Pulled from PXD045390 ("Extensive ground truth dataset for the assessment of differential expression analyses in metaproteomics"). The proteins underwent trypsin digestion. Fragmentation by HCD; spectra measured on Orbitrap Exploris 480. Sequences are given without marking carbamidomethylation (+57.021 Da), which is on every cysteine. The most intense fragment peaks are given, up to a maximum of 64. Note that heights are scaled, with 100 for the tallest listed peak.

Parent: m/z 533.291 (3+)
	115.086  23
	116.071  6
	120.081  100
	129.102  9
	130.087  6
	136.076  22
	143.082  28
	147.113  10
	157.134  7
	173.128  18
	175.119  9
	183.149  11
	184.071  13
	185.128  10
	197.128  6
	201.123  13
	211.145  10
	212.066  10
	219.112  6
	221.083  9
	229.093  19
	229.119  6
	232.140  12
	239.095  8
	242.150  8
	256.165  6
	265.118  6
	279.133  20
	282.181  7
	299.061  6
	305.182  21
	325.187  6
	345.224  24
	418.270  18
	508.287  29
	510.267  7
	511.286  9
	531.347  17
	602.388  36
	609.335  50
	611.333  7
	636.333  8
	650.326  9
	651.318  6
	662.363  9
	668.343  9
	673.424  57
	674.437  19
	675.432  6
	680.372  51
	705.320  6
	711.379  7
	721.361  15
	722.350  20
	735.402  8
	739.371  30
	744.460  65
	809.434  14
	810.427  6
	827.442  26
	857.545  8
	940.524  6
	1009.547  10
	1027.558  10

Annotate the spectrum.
[(175.12, "y1 +R"), (232.14, "y2 +G"), (345.22, "y3 +L"), (508.29, "y4 +Y"), (609.34, "y5 +T"), (680.37, "y6 +A"), (827.44, "y7 +F"), (940.52, "y8 +L"), (1027.56, "y9 +S"), (143.08, "b2 +AA"), (242.15, "b3 +V"), (662.36, "y6-H2O"), (809.43, "y7-H2O"), (1009.55, "y9-H2O"), (115.09, "a2"), (173.13, "int TV-CO"), (201.12, "int TV"), (219.11, "int FA"), (229.12, "int VE"), (265.12, "int TY"), (120.08, "imm F"), (136.08, "imm Y")]

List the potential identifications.
AAVETVSLFATYLGR
Reliability: high, 99%
Another precursor seems to contribute: NNPLATGAIAAALLGTK (3+), giving y1 147.11, b2 229.09, y3 305.18, b5 510.27, y5 531.35, y6 602.39, y7 673.42, b8 739.37, y8 744.46, y9 857.55